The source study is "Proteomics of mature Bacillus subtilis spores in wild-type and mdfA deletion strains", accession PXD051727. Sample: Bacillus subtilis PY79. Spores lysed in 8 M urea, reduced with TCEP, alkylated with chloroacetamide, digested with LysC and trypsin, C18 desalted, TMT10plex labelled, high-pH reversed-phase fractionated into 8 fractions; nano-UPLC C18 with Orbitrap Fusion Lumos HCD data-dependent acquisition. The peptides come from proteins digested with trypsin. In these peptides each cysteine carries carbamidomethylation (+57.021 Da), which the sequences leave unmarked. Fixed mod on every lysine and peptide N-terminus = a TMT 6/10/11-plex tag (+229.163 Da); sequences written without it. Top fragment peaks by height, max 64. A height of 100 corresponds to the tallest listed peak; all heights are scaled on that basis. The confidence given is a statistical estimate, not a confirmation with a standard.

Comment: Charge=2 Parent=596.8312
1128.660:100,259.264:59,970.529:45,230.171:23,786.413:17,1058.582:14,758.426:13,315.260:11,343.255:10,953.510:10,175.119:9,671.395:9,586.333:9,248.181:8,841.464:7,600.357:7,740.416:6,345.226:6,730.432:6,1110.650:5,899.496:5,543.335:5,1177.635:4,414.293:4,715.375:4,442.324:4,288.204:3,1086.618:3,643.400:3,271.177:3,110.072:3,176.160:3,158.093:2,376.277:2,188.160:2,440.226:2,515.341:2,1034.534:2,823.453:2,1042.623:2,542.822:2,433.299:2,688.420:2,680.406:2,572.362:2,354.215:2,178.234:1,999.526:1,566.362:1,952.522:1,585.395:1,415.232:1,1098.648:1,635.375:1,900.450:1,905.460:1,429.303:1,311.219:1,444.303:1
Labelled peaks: {"175.119": "y1 +R", "288.204": "y2 +L", "343.255": "b1 +I", "414.293": "b2 +A", "543.335": "b3 +E", "600.357": "b4 +G", "671.395": "b5 +A", "758.426": "b6 +S", "905.460": "b7 +M(+15.99)", "158.093": "y1-NH3", "271.177": "y2-NH3", "586.333": "y6-CH4SO", "715.375": "y7-CH4SO", "786.413": "y8-CH4SO", "740.416": "b6-H2O", "841.464": "b7-CH4SO", "315.260": "a1", "515.341": "a3", "572.362": "a4", "643.400": "a5", "730.432": "a6", "230.171": "intact tag"}
Peptide matches:
- IAEGASM(+15.99)LR	99%
PTMs: oxidation on M7
Molecular formula: C47[13C]4H90N13[15N]O16S
Matched intensity: 34%
Bond coverage: 8 of 8
Source protein: Pyridoxal 5'-phosphate synthase subunit PdxS (pdxS, P37527)
Position in protein: 139-147
Neutral mass: 1191.648 Da
Order not shown by the fragments: none